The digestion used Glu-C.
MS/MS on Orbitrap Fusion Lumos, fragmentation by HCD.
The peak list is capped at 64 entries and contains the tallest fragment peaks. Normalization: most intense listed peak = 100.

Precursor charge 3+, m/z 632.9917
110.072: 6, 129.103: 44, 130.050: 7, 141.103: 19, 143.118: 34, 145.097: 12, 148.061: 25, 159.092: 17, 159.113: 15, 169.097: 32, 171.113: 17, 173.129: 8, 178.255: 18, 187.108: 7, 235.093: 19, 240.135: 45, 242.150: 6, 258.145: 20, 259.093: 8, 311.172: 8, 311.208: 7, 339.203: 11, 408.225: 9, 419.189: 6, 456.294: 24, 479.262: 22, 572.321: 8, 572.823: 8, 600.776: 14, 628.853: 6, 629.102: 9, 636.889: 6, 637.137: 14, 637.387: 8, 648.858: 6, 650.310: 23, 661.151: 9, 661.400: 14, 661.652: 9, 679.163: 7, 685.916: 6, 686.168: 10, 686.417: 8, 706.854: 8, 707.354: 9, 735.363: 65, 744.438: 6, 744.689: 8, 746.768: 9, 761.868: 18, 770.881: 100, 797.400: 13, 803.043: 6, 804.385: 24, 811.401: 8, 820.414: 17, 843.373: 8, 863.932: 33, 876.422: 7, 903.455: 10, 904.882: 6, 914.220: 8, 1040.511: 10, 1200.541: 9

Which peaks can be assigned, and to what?
y1 148.061 | y3 419.189 | y7 804.385 | y8 903.455 | y9 1040.511 | y10 1200.541 | y10++ 600.776 | y11++ 650.310 | y12++ 706.854 | y13++ 735.363 | y14++ 770.881 | y15++ 820.414 | y16++ 863.932 | b2 171.113 | b3 258.145 | b16++ 797.400 | y1-H2O 130.050 | b3-H2O 240.135 | b4-H2O 339.203 | a2 143.118 | internal-SV-CO 159.113 | internal-SV-H2O 169.097 | internal-SV 187.108 | internal-AGI 242.150 | immonium H 110.072 | y12++ iso1 707.354

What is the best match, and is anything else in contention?
GLSVAGIVC[Carbamidomethyl]HVGKAEDRE
ID confidence: 0.99
Alternative assignments: n/a

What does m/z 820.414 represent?
Identity of m/z 820.414: y15++ - the last 15 residues (VAGIVCHVGKAEDRE), charge 2+.

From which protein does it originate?
Dehydrogenase/reductase SDR family member 2, mitochondrial (DHRS2, Q13268), residues 84 to 101.

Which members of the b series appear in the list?
b2, b3 and b16.